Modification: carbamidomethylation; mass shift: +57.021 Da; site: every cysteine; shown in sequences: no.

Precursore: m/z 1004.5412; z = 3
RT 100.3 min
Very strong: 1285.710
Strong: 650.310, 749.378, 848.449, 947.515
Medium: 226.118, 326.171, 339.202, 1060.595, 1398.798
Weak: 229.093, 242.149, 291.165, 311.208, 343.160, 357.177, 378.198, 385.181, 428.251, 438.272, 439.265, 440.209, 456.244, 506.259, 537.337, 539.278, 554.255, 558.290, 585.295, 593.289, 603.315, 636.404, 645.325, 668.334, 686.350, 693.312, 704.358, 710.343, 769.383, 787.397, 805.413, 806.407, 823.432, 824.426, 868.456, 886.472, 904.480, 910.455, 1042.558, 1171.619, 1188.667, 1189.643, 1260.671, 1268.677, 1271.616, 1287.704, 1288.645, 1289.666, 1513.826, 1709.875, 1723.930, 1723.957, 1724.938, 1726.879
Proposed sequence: LQDVFTTVGVNNPIDLPQIVVVGSQSSGK
Reliability: 99%
Modifications: none
Chemical formula: C133H219N35O44
Monoisotopic mass: 3010.5975 Da
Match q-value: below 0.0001
Order not shown by the fragments: L1-Q2, G9-N12, P13-I14, S27-K29
Matched peaks: 1285.710 -> y13, 650.310 -> y7, 848.449 -> y9, 947.515 -> y10, 749.378 -> y8, 1060.595 -> y11, 226.118 -> int. PQ, 326.171 -> int. PID, 339.202 -> int. LPQ, 1398.798 -> y14, 357.177 -> b3, 1513.826 -> y15, 886.472 -> b8-H2O, 438.272 -> int. PQIV, 593.289 -> y6, 242.149 -> b2, 904.480 -> b8, 456.244 -> b4, 537.337 -> int. PQIVV, 378.198 -> y4, 787.397 -> b7-H2O, 428.251 -> a4, 1188.667 -> y12, 1271.616 -> b12-NH3, 686.350 -> b6-H2O, 1288.645 -> b12, 603.315 -> b5, 1268.677 -> y13-NH3, 291.165 -> y3, 1042.558 -> b10-H2O, 805.413 -> b7, 704.358 -> b6, 1723.957 -> y17, 229.093 -> int. NN, 385.181 -> int. GVNN, 1171.619 -> y12-NH3, 636.404 -> int. PQIVVV, 1726.879 -> b16, 506.259 -> y5, 585.295 -> b5-H2O, 343.160 -> int. QDV, 1709.875 -> b16-NH3

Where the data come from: Sample source (organism): Sordaria macrospora. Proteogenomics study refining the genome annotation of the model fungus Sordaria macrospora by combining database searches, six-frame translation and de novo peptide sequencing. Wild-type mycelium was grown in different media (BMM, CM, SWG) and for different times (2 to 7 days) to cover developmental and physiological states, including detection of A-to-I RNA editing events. Recorded for this sample: strain: R19027 (wild type); genotype: wild type; genome: PRJNA391581; material: mycelium; time: 7 days; medium: BMM liquid medium; method: trypsin digestion, pH 8. Digestion was done with trypsin.